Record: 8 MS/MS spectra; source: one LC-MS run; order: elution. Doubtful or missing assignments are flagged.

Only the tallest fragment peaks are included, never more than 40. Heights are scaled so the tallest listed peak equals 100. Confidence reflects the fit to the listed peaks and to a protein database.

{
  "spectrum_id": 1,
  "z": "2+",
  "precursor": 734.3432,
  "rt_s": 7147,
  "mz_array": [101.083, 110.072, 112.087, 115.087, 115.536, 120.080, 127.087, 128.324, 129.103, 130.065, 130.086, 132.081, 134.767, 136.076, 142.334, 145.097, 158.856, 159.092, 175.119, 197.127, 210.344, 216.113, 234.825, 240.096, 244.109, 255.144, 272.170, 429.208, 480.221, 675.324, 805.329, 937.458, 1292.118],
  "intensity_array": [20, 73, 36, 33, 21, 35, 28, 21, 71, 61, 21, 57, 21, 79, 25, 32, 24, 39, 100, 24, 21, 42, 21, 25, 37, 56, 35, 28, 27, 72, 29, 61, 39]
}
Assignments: {"y(1)+ +R": 175.119, "y(2)+ +P": 272.170, "y(6)+": 675.324, "y(8)+ +YV": 937.458, "b(2)+ +GW": 244.109, "y(2)-NH3+": 255.144, "a(2)+": 216.113, "R-NH3 immonium": 112.087, "Y immonium": 136.076, "W immonium": 159.092}
Possible identities:
  GWTADYVMANSPR 70%
  something else 30%
Neutral mass: 1466.672 Da

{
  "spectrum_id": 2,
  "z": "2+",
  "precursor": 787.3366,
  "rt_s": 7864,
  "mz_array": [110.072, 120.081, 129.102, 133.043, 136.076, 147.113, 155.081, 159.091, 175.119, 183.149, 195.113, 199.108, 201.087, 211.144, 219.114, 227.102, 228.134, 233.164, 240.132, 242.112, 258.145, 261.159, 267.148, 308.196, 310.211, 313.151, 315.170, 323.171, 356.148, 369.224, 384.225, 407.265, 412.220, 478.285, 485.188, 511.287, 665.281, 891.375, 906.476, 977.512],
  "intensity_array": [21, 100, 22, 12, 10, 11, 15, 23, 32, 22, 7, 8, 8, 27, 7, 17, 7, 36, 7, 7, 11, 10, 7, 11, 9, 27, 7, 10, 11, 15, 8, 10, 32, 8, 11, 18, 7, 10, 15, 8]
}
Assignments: {"y(1)+ +K": 147.113, "y(5)+": 665.281, "y(7)+ +PE": 891.375, "b(2)+ +LF": 261.159, "y(1)-H2O+": 129.102, "y(2)-H2O+": 258.145, "a(2)+": 233.164, "internal PEE": 356.148, "internal PEEE": 485.188, "F immonium": 120.081, "C(cam) immonium": 133.043}
Possible identities:
  LFFDC(cam)PEEEMEK 75%
  something else 25%
Neutral mass: 1572.659 Da

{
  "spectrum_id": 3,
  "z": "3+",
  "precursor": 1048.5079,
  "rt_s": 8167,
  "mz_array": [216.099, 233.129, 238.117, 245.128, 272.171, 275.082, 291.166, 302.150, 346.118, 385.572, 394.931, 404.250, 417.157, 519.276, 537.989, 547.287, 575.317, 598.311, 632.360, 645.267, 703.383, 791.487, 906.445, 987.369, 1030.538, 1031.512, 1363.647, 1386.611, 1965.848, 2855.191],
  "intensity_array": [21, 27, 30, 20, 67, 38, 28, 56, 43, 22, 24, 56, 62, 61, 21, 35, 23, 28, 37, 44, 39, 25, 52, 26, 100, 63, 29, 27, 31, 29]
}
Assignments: {"y(4)+": 519.276, "y(5)+ +L": 632.360, "y(2)-NH3+": 245.128}
Possible identities:
  GLVVMSPELEGVAYSMYDN(deam)QVPELWASR as its M+2 isotope 25%
  GASPAQPHPASAGTAAGAGAGVQTM(ox)ISEGHERR 15%
  GLVVMSPELEGVAYSMYDNQVPELWASR as its M+3 isotope 10%
  GLVVMSPELEGVAYSMYDNQ(deam)VPELWASR as its M+2 isotope 5%
  something else 45%
Neutral mass: 3142.502 Da (M+2 peak)

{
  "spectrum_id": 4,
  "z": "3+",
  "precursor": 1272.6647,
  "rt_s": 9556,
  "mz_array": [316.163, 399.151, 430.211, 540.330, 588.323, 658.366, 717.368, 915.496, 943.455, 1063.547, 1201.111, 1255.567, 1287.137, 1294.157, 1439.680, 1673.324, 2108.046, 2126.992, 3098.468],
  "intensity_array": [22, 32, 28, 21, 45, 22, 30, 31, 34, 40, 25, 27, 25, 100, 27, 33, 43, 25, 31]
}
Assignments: {"y(4)+": 588.323, "y(5)+ +E": 717.368, "y(7)+ +PE": 943.455, "y(20)++": 1201.111, "y(22)++ +GE": 1294.157, "y(18)-NH3+": 2108.046, "internal PFA": 316.163, "internal PDGE": 399.151}
Possible identities:
  KQTISVGITSPDGEYLPFANPVITEGRPEEWLNR as its M+2 isotope 55%
  something else 45%
Neutral mass: 3814.972 Da (M+2 peak)

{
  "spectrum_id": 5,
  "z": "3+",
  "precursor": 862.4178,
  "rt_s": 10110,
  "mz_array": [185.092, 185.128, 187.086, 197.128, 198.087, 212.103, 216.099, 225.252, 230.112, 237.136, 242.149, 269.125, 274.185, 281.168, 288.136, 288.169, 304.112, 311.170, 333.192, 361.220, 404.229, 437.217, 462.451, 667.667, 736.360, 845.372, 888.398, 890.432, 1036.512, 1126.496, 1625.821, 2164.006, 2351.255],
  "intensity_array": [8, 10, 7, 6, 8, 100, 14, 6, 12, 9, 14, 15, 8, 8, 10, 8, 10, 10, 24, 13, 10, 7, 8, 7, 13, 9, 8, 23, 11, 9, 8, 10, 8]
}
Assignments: {"y(2)+ +WK": 333.192, "y(3)+ +A": 404.229, "y(8)+": 890.432, "y(15)+": 1625.821, "b(3)+ +ASA": 230.112, "y(8)-NH3++": 437.217, "b(3)-H2O+": 212.103, "b(22)-H2O+": 2164.006, "internal AL": 185.128, "internal NT-H2O": 198.087, "internal NT": 216.099, "internal HV": 237.136, "internal ALG": 242.149, "internal TW": 288.136, "internal SDT": 304.112}
Possible identities:
  ASALGASDTWADLAEHVAANTEAWK 60%
  something else 40%
Neutral mass: 2584.232 Da

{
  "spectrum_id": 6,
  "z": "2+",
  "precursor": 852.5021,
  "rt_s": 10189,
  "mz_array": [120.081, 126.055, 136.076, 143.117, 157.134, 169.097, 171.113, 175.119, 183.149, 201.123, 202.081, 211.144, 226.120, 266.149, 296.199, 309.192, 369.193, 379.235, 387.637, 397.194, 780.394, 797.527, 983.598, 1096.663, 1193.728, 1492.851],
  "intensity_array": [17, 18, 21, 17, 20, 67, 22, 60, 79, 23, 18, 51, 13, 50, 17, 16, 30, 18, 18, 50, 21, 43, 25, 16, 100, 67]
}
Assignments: {"y(1)+ +R": 175.119, "y(7)+": 797.527, "y(9)+ +GE": 983.598, "y(10)+ +L": 1096.663, "y(11)+ +P": 1193.728, "y(14)+ +PAM": 1492.851, "b(2)+ +LP": 211.144, "b(4)+ +PA": 379.235, "a(2)+": 183.149, "internal LG-CO": 143.117, "internal PA": 169.097, "internal LG": 171.113, "internal VT": 201.123, "internal PPA": 266.149}
Possible identities:
  LPPAMPLGEPVTLLVR as its M+1 isotope 90%
Mods: none
Formula: C79H135N19O20S
Intensity explained: 71%
Backbone bonds with an ion: 7 of 15
Neutral mass: 1702.990 Da (M+1 peak)
Order taken from the database: L1-P2, P3-A4, G8-E9, P10-V15

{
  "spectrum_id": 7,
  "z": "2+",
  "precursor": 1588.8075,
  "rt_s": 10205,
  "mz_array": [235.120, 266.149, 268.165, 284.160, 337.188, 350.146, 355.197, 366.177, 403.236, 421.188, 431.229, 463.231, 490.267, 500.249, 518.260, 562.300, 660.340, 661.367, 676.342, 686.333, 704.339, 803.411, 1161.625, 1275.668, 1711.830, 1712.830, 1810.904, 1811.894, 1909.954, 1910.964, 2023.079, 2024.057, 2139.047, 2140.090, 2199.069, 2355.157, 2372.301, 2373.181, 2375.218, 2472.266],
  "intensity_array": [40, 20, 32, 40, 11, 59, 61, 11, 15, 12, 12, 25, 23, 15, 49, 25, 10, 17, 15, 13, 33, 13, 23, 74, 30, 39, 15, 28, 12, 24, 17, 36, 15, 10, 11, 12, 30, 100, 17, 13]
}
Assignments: {"y(10)+": 1161.625, "y(11)+ +N": 1275.668, "y(15)+": 1711.830, "y(16)+ +V": 1810.904, "y(17)+ +V": 1909.954, "b(3)+ +SPV": 284.160, "b(4)+ +A": 355.197, "b(5)+ +Y": 518.260, "b(6)+ +W": 704.339, "b(7)+ +V": 803.411, "y(21)-NH3+": 2355.157, "b(3)-H2O+": 266.149, "b(4)-H2O+": 337.188, "b(5)-H2O+": 500.249, "b(6)-H2O+": 686.333, "a(5)+": 490.267, "a(6)+": 676.342, "internal PH": 235.120, "internal PVA": 268.165, "internal PHD": 350.146, "internal HDI": 366.177, "internal AYW": 421.188, "internal PVAY": 431.229, "internal PHDI": 463.231, "internal PHDIV": 562.300, "internal PHDIVV": 661.367, "y(15)+ M+1": 1712.830, "y(16)+ M+1": 1811.894, "y(17)+ M+1": 1910.964}
Possible identities:
  SPVAYWVPHDIVVGTYDNPTGYVQLIDR as its M+2 isotope 65%
  SPVAYWVPHDIVVGTYDN(deam)PTGYVQLIDR as its M+1 isotope 25%
Deamidation and a 13C precursor both add about 1 Da.
Neutral mass: 3175.600 Da (M+2 peak)

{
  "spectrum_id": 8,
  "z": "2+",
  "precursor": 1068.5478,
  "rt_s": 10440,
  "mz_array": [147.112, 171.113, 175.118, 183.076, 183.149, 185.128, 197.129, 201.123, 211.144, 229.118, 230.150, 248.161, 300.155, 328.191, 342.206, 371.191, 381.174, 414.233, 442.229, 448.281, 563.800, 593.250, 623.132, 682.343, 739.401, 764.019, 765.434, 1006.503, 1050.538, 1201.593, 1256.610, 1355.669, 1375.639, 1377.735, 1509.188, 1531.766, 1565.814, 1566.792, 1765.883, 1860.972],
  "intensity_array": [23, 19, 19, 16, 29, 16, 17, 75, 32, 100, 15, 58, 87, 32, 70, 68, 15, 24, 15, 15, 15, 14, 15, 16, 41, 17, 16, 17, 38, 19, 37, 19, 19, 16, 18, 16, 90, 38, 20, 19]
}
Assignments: {"y(1)+ +K": 147.112, "y(2)+ +T": 248.161, "y(4)+ +TV": 448.281, "y(12)+": 1256.610, "y(13)+ +V": 1355.669, "y(15)+ +PL": 1565.814, "y(17)+ +AE": 1765.883, "b(2)+ +DL": 229.118, "b(3)+ +A": 300.155, "b(4)+ +A": 371.191, "b(5)+ +A": 442.229, "b(14)+": 1375.639, "y(2)-H2O+": 230.150, "a(2)+": 201.123, "a(5)+": 414.233, "internal VA": 171.113, "internal PL-CO": 183.149, "internal LA": 185.128, "internal PL": 211.144}
Possible identities:
  DLAAAEPLVAEAMAALETVTK with a sodium ion in place of a proton (+21.982 Da) (unlocalised) 90%
Neutral mass: 2135.081 Da

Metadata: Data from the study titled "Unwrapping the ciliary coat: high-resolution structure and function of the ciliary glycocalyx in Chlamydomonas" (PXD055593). The sample was obtained from Chlamydomonas reinhardtii. The study characterises the ciliary glycocalyx of Chlamydomonas reinhardtii, whose main component is the mucin-like glycoprotein FMG1B, using cryo-EM, cryo-ET and proteomics, and compares wild type with fmg1b and fmg1a-fmg1b mutants. The runs deposited here are in-source CID LC-MS/MS analyses of isolated cilia from the wild-type strain, used to identify N-glycosites of FMG1B. Recorded for this sample: strain: M32; genotype: wild type; material: isolated cilia. The protein sample was treated with trypsin for digestion. The instrument was Q Exactive HF, and the fragmentation method was HCD.